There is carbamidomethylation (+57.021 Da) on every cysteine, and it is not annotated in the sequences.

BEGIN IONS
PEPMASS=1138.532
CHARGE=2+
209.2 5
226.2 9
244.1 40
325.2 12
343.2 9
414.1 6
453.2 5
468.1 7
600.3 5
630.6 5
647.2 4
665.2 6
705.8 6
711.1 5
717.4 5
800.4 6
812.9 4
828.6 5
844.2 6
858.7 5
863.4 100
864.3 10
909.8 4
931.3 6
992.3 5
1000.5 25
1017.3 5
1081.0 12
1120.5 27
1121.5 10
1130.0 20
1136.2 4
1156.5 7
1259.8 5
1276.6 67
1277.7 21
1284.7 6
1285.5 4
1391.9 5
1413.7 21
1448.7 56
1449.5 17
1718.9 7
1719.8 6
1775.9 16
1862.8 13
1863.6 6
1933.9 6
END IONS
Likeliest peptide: unassigned

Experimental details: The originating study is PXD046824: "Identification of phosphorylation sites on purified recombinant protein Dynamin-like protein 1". Taxon: Homo sapiens. The peptides were measured on Orbitrap Fusion. MS2 resolution: low (0.5 m/z tolerance).